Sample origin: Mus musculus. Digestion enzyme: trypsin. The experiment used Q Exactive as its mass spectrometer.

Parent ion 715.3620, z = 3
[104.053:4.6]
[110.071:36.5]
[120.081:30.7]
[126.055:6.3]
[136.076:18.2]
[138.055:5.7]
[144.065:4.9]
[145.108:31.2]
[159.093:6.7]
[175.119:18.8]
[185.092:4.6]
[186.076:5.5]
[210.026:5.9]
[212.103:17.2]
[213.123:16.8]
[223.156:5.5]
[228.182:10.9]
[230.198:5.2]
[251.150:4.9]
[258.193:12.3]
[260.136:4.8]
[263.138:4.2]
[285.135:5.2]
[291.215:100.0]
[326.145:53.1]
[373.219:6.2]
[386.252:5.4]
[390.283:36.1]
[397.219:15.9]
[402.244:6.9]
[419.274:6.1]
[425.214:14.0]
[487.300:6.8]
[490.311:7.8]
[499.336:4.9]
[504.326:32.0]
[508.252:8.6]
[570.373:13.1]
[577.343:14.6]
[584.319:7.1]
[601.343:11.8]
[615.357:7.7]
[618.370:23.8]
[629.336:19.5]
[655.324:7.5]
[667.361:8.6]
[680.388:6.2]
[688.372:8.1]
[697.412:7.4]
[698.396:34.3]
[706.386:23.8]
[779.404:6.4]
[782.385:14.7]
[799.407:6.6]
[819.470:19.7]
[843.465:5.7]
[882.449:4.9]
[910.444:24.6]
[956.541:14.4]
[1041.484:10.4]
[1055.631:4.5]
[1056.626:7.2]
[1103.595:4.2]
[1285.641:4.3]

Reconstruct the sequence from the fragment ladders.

A neutral mass of 2143.064 Da follows from the precursor at m/z 715.3620 with charge 3+.

y series | from C-terminus | start H2O + H+ (19.018):
y1 291.215: +272.197 = K(+144.10)
y2 419.274: +128.059 = Q
y3 490.311: +71.037 = A
y4 577.343: +87.032 = S
y5 706.386: +129.043 = E
y6 819.470: +113.084 = L/I
y8 1103.595: +284.125 = a gap that may be F + H (this step gives no order)
Mass difference, last y ion to MH+: 1040.48 = an open gap

b ions, from the N-terminus, starting at a proton (1.007):
b1 258.193: +257.186 = L/I with the terminal +144.10
b? 667.361: +409.168 = an open gap
b? 782.385: +115.024 = D
b? 910.444: +128.059 = Q
b? 1041.484: +131.040 = M

From these steps alone: [+144.1021]-L[gap 409.168]DQM[gap 284.125]LESAQK[+144.1021]. L = Leu or Ile.

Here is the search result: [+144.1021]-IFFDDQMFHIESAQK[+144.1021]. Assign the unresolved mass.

Gap 409.168 -> FFD (409.164)
Gap 284.125 -> FH (284.127)
Its calculated mass is 2143.065 Da, and the precursor gives 2143.064.

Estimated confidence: near certain
Assignments: 291.215 y1, 419.274 y2, 490.311 y3, 577.343 y4, 706.386 y5, 819.470 y6, 1103.595 y8, 258.193 b1, 667.361 b4, 782.385 b5, 910.444 b6, 1041.484 b7, 402.244 y2-NH3, 688.372 y5-H2O, 230.198 a1, 882.449 a6, 104.053 imm M, 110.071 imm H, 120.081 imm F, 145.108 tag ion